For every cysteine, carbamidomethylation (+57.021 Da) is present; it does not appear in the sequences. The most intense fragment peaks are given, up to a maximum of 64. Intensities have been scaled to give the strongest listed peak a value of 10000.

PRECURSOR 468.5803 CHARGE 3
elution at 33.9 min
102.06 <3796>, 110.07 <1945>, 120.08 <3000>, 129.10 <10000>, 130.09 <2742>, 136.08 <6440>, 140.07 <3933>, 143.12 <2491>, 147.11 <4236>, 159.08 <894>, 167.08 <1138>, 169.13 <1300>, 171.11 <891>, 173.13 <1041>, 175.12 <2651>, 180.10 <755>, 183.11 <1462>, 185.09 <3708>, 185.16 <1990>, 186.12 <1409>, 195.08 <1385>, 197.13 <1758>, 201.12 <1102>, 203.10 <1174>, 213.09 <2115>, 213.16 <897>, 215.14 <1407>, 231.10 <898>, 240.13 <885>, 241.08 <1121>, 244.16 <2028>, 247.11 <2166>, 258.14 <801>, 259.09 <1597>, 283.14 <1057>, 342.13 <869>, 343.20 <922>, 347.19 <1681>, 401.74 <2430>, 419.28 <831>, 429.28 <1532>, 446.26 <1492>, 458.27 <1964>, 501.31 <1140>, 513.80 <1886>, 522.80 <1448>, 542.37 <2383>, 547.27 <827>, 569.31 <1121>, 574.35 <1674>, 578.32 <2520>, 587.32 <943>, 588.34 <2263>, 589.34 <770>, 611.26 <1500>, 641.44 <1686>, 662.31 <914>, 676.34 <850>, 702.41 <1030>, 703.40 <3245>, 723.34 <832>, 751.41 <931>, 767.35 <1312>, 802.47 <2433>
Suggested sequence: ETEEIVEKVAEK [99%]
Elemental formula: C60H102N14O24
Error: -0.0 ppm
Bond coverage: 9 of 11
From protein: Enolase-phosphatase E1 (A0A7M7Q3N3)
Location: 445-456
Taxon: Nasonia vitripennis
Annotation: 147.11 -> y1, 347.19 -> y3, 446.26 -> y4, 574.35 -> y5, 703.40 -> y6, 802.47 -> y7, 401.74 -> y7^2, 458.27 -> y8^2, 522.80 -> y9^2, 587.32 -> y10^2, 231.10 -> b2, 129.10 -> y1-18, 130.09 -> y1-17, 258.14 -> y2-18, 343.20 -> y6-18^2, 513.80 -> y9-18^2, 578.32 -> y10-18^2, 213.09 -> b2-18, 342.13 -> b3-18, 102.06 -> a1, 203.10 -> a2

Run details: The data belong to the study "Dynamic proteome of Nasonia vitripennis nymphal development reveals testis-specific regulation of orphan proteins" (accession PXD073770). The origin of the sample is Nasonia vitripennis. For digestion, trypsin was used. Run on Q Exactive HF.